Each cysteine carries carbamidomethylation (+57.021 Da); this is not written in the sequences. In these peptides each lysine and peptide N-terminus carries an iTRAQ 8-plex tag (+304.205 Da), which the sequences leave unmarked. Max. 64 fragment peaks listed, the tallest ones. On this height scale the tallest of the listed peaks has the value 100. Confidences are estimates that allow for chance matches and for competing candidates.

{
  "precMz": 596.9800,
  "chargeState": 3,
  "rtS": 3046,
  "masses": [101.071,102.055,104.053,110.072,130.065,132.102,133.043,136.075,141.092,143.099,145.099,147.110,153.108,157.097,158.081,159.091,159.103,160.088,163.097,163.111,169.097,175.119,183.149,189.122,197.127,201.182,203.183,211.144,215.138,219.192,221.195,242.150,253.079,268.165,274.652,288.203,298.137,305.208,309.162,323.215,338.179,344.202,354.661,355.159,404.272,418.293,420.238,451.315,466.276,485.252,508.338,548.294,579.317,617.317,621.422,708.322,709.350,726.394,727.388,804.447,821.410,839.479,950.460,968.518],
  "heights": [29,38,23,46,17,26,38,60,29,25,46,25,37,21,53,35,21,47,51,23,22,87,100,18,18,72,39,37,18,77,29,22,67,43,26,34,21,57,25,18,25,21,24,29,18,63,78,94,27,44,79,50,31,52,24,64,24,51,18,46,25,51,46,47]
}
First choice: DQCLELQLFYR
Certainty: confident
Next best: none in contention
Molecular formula: C73[13C]7H125N20[15N]O23S | Calculated mass: 1787.9183 Da | Intensity explained: 29% | Backbone bonds with an ion: 9 of 10 | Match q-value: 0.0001 | Observed mass: 1787.918 Da | Specificity: one end was not made by the enzyme
Fragment assignments:
m/z 101.071: Imm-Q
m/z 102.055: Imm-E
m/z 133.043: Imm-C(cam)
m/z 136.075: Imm-Y
m/z 175.119: y1
m/z 338.179: y2
m/z 420.238: b1
m/z 485.252: y3
m/z 548.294: b2
m/z 708.322: b3
m/z 726.394: y5
m/z 821.410: b4
m/z 839.479: y6
m/z 950.460: b5
m/z 968.518: y7

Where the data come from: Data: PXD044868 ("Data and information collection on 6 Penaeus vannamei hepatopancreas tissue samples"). The analysed material came from Penaeus vannamei. Sample details: material: hepatopancreas; treatment: white spot syndrome virus infection; time: 12 h post infection. Digestion enzyme: trypsin. MS instrument: Q Exactive HF.